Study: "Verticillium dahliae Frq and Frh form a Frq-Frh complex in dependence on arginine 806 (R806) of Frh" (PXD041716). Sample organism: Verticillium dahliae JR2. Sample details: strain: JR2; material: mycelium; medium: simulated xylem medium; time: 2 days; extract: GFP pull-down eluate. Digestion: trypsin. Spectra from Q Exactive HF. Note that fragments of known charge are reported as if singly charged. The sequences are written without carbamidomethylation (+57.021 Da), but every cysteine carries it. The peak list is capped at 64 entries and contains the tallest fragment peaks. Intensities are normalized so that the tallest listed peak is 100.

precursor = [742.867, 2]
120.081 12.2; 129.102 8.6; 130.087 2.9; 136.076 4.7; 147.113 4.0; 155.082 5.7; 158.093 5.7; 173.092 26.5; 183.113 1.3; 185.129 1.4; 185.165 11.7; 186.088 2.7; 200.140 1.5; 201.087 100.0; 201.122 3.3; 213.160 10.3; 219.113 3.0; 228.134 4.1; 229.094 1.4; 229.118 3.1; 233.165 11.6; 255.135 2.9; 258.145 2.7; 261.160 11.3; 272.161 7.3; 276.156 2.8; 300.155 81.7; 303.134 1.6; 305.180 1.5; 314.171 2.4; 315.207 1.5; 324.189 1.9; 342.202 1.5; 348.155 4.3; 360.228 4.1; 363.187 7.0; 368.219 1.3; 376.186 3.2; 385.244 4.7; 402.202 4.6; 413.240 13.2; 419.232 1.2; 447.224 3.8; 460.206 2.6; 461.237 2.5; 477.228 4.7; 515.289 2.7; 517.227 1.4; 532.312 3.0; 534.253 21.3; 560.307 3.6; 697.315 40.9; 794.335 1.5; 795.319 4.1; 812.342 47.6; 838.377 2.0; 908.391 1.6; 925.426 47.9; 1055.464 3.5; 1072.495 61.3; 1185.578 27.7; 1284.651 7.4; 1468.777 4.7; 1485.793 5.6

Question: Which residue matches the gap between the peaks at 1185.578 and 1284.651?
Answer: The gap equals 99.073 and corresponds to valine (V), which has a residue mass of 99.068.

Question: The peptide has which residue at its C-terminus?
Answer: It is lysine (K).

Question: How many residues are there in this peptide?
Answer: 13 residues in total.

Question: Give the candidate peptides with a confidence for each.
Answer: AEVLFIDYGNSEK
Probability: 0.99

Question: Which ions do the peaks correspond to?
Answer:
147.11	y1 +K
276.16	y2 +E
363.19	y3 +S
477.23	y4 +N
534.25	y5 +G
697.32	y6 +Y
812.34	y7 +D
925.43	y8 +I
1072.50	y9 +F
1185.58	y10 +L
1284.65	y11 +V
201.09	b2 +AE
300.16	b3 +V
413.24	b4 +L
560.31	b5 +F
129.10	y1-H2O
130.09	y1-NH3
258.15	y2-H2O
460.21	y4-NH3
517.23	y5-NH3
794.34	y7-H2O
795.32	y7-NH3
908.39	y8-NH3
1055.46	y9-NH3
173.09	a2
272.16	a3
385.24	a4
532.31	a5
185.17	int. VL-CO
201.12	int. EV-CO
213.16	int. VL
229.12	int. EV
233.17	int. LF-CO
261.16	int. LF
324.19	int. EVL-H2O
342.20	int. EVL
360.23	int. VLF
376.19	int. FID
120.08	imm(F)
136.08	imm(Y)

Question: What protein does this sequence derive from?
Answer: Probable endonuclease LCL3 (BJF96_g5256, A0AA45ALV3), residues 728 to 740 (not unique: other genes encoding it, 1).

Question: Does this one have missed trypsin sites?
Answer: None.